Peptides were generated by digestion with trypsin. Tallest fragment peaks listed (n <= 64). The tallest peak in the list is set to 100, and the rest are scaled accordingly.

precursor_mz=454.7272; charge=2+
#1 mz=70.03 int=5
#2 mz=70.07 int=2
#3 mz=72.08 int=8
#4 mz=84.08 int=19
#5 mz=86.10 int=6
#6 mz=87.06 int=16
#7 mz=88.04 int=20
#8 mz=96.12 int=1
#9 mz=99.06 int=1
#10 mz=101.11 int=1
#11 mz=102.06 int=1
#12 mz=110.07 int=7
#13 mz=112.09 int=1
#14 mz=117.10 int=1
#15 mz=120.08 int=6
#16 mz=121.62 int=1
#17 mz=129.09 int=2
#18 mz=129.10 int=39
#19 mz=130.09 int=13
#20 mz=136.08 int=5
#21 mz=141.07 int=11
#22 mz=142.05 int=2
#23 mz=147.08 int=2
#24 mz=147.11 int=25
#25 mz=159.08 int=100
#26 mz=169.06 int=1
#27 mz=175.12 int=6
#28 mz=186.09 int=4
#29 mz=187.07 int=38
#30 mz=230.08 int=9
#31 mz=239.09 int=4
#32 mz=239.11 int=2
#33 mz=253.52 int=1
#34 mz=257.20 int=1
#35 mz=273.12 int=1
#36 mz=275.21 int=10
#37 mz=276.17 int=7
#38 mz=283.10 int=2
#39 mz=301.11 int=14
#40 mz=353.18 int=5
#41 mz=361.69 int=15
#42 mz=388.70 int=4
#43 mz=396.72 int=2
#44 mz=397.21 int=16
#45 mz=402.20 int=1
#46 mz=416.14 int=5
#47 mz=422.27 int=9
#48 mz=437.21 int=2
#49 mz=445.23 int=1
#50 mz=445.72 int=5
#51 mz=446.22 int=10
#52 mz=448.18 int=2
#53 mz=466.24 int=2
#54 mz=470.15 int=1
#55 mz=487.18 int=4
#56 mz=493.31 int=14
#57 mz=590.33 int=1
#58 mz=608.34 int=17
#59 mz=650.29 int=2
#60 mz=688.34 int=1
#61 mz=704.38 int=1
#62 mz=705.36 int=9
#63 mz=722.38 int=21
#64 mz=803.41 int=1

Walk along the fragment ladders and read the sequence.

For the precursor at m/z 454.7272 in charge state 2+, the neutral mass is 907.440 Da.

Here is the y series, read from the C-terminus and starting from water plus a proton (19.018):
y1 147.11: +128.09 = K
y2 275.21: +128.10 = K
y3 422.27: +147.06 = F
y4 493.31: +71.04 = A
y5 608.34: +115.03 = D
y6 722.38: +114.04 = N
Taking the last y ion from MH+ leaves 186.07 = a gap (could be W, or A + D, or E + G, in either order)

b-ion series, N-terminus onward, starting at 1.007 (a proton):
b? 187.07: +186.06 = a gap (could be W, or A + D, or E + G, in either order)
b? 301.11: +114.04 = N
b? 416.14: +115.03 = D
b? 487.18: +71.04 = A
From the last b ion to the whole peptide (MH+, less water): 403.26 = a gap, not read here

Reading, N- to C-terminus: (186.06 Da)NDAFKK (unresolved stretches are given as masses).

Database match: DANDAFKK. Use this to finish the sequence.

186.06 = DA (calculated 186.064)
The peptide's calculated mass is 907.440 Da.

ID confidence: 0.99
Annotation:
m/z 159.08: a2
m/z 129.10: y1-H2O
m/z 187.07: b2
m/z 147.11: y1
m/z 722.38: y6
m/z 88.04: a1
m/z 84.08: Imm-K-NH3
m/z 608.34: y5
m/z 397.21: y7++
m/z 87.06: Imm-N
m/z 361.69: y6++
m/z 493.31: y4
m/z 301.11: b3
m/z 130.09: y1-NH3
m/z 275.21: y2
m/z 446.22: p-NH3++
m/z 422.27: y3
m/z 705.36: y6-NH3
m/z 230.08: int(ND)
m/z 276.17: int(FK)
m/z 120.08: Imm-F
m/z 445.72: p-H2O++
m/z 353.18: y6-NH3++
m/z 416.14: b4
m/z 487.18: b5
m/z 388.70: y7-NH3++
m/z 186.09: int(AN)
m/z 283.10: b3-H2O
m/z 448.18: int(NDAF)
m/z 590.33: y5-H2O
m/z 273.12: a3
m/z 470.15: b5-NH3
m/z 704.38: y6-H2O
m/z 101.11: Imm-K
m/z 169.06: b2-H2O
m/z 257.20: y2-H2O